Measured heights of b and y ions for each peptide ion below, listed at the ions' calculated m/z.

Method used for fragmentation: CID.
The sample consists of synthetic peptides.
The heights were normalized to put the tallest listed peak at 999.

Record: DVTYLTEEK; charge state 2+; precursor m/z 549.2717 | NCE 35
215.103 209 b2;
276.155 24 y2;
310.169 1 y5^2+;
316.150 119 b3;
391.700 4 y6^2+;
405.198 87 y3;
442.224 165 y7^2+;
479.214 50 b4;
491.758 12 y8^2+;
506.246 183 y4;
592.298 122 b5;
619.330 233 y5;
693.345 80 b6;
782.393 287 y6;
822.388 13 b7;
883.441 999 y7;
951.431 32 b8

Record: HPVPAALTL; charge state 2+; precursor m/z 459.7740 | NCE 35
132.102 10 y1;
216.124 2 b4^2+;
233.150 240 y2;
235.119 10 b2;
251.642 1 b5^2+;
287.161 1 b6^2+;
334.187 23 b3;
343.703 58 b7^2+;
346.234 27 y3;
394.227 999 b8^2+;
417.271 8 y4;
431.240 12 b4;
488.308 1 y5;
502.277 13 b5;
573.314 45 b6;
585.361 28 y6;
684.429 6 y7;
686.398 426 b7;
781.482 1 y8;
787.446 165 b8

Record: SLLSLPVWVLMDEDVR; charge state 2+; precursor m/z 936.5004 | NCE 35
274.187 17 y2;
314.207 6 b3;
389.214 17 y3;
401.239 19 b4;
514.324 96 b5;
631.316 14 y10^2+;
633.284 91 y5;
679.842 64 y11^2+;
710.445 20 b7;
736.384 84 y12^2+;
764.324 146 y6;
779.900 59 y13^2+;
836.442 84 y14^2+;
877.408 179 y7;
892.984 69 y15^2+;
896.524 23 b8;
976.477 104 y8;
995.592 35 b9;
1108.677 15 b10;
1162.556 98 y9;
1239.717 38 b11;
1261.625 12 y10;
1354.744 23 b12;
1358.677 999 y11;
1471.761 88 y12;
1483.786 19 b13;
1558.793 53 y13;
1598.813 12 b14;
1697.882 13 b15

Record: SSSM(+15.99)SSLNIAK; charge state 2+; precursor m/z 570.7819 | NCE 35
175.071 65 b2;
218.150 210 y2;
262.103 30 b3;
323.200 15 y6^2+;
331.234 106 y3;
409.139 146 b4;
440.234 166 y8^2+;
445.277 240 y4;
483.750 999 y9^2+;
496.171 77 b5;
527.266 223 y10^2+;
558.361 252 y5;
583.203 37 b6;
645.393 303 y6;
696.287 87 b7;
732.425 592 y7;
810.330 45 b8;
879.460 223 y8;
923.414 255 b9;
966.492 195 y9;
994.451 203 b10;
1053.525 9 y10

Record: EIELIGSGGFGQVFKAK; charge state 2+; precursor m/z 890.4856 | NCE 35
346.245 41 y3;
372.177 83 b3;
485.261 131 b4;
491.279 2 y9^2+;
493.313 94 y4;
563.306 8 y11^2+;
591.817 52 y12^2+;
592.382 63 y5;
598.345 49 b5;
648.359 38 y13^2+;
655.366 28 b6;
704.901 163 y14^2+;
720.440 37 y6;
742.398 23 b7;
769.422 136 y15^2+;
777.462 129 y7;
799.420 18 b8;
817.433 44 b16^2+;
825.964 78 y16^2+;
856.441 11 b9;
924.530 32 y8;
981.552 96 y9;
1003.509 27 b10;
1038.573 223 y10;
1060.531 4 b11;
1125.605 179 y11;
1182.627 999 y12;
1188.589 17 b12;
1287.658 40 b13;
1295.711 236 y13;
1408.795 36 y14;
1434.726 41 b14;
1537.837 20 y15;
1562.821 30 b15;
1633.858 47 b16

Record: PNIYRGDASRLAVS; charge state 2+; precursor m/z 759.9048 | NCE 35
212.103 1 b2;
276.155 2 y3;
325.187 59 b3;
352.208 18 y7^2+;
389.239 10 y4;
438.233 30 y9^2+;
444.222 34 b8^2+;
488.250 328 b4;
516.283 27 y10^2+;
545.341 359 y5;
565.789 209 b10^2+;
622.331 69 b11^2+;
632.373 95 y6;
644.352 270 b5;
654.357 793 y12^2+;
657.849 611 b12^2+;
703.410 999 y7;
707.383 931 b13^2+;
711.378 124 y13^2+;
816.400 765 b7;
818.437 41 y8;
875.458 176 y9;
887.437 40 b8;
974.469 38 b9;
1031.559 12 y10;
1130.570 10 b10;
1194.623 6 y11;
1243.654 1 b11;
1314.691 6 b12

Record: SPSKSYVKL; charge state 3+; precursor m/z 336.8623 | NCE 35
132.102 25 y1;
180.136 4 y3^2+;
185.092 99 b2;
200.613 14 b4^2+;
244.129 10 b5^2+;
260.197 27 y2;
261.668 19 y4^2+;
272.124 11 b3;
305.184 55 y5^2+;
359.265 106 y3;
369.231 16 y6^2+;
375.195 1 b7^2+;
400.219 47 b4;
412.747 999 y7^2+;
439.243 93 b8^2+;
461.274 992 y8^2+;
487.251 4 b5;
522.329 30 y4;
609.361 42 y5;
650.314 3 b6;
737.456 2 y6;
749.383 6 b7;
824.488 1 y7

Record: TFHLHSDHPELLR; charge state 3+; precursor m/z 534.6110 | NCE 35
175.119 39 y1;
201.147 9 y3^2+;
249.123 46 b2;
250.137 10 b4^2+;
288.203 17 y2;
314.195 620 y5^2+;
318.666 11 b5^2+;
362.182 3 b6^2+;
382.724 186 y6^2+;
386.182 243 b3;
401.287 146 y3;
419.696 40 b7^2+;
440.238 77 y7^2+;
483.754 146 y8^2+;
488.225 309 b8^2+;
499.266 163 b4;
530.330 46 y4;
552.283 386 y9^2+;
601.273 66 b10^2+;
608.825 464 y10^2+;
627.382 570 y5;
636.325 55 b5;
657.815 52 b11^2+;
677.355 999 y11^2+;
714.357 69 b12^2+;
723.357 34 b6;
750.889 21 y12^2+;
764.441 116 y6;
838.384 123 b7;
879.468 27 y7;
966.500 52 y8;
975.443 141 b8;
1072.496 1 b9;
1103.559 25 y9;
1216.643 1 y10

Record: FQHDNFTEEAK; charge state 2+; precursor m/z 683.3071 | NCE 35
218.150 31 y2;
276.134 47 b2;
289.145 1 y5^2+;
321.635 1 b5^2+;
347.193 15 y3;
395.169 21 b6^2+;
413.193 50 b3;
476.235 19 y4;
477.214 3 y8^2+;
510.215 6 b8^2+;
528.220 40 b4;
545.744 999 y9^2+;
574.736 11 b9^2+;
577.283 43 y5;
609.773 14 y10^2+;
610.254 11 b10^2+;
642.263 29 b5;
724.351 36 y6;
789.331 34 b6;
838.394 141 y7;
890.379 12 b7;
953.421 181 y8;
1019.422 26 b8;
1090.480 319 y9;
1148.464 76 b9;
1218.539 3 y10;
1219.501 35 b10